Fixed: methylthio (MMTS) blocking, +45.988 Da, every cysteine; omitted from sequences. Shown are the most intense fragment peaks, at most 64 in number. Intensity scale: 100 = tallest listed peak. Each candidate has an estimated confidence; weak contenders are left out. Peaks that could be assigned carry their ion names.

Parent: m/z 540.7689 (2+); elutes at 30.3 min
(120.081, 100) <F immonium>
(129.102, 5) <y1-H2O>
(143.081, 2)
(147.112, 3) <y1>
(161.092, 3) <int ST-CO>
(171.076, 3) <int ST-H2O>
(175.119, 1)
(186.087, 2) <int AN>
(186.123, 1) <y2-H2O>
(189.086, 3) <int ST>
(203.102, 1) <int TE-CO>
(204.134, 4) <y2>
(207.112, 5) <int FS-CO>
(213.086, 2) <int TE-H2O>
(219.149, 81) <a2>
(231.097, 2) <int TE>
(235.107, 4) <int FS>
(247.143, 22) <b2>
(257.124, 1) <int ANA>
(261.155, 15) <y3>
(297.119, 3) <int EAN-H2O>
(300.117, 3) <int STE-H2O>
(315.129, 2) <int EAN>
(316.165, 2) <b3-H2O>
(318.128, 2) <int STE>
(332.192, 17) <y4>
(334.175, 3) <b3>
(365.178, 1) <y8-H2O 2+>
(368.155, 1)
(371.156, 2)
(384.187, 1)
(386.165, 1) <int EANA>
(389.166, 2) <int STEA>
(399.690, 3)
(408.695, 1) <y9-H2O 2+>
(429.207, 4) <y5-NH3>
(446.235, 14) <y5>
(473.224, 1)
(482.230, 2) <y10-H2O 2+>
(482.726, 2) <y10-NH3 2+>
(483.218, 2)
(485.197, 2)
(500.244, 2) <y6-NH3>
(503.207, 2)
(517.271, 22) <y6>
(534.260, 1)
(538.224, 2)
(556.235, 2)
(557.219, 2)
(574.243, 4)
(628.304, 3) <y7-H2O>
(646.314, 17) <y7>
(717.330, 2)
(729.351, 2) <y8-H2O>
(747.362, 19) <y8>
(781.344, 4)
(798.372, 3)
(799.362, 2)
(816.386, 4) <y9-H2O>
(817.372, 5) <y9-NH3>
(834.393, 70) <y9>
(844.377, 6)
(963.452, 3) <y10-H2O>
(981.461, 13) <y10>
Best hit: VFSTEANAGGK - near certain, 99%
Molecular formula: C46H73N13O17
Calculated monoisotopic mass: 1079.5247 Da
Mass error: -1.4 ppm
Intensity explained: 91%
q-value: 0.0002
Observed mass: 1079.523 Da

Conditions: The sample analysed here came from Marchantia polymorpha. The protein sample was treated with trypsin for digestion. The instrument in this experiment was Orbitrap Exploris 480; ions were fragmented by HCD.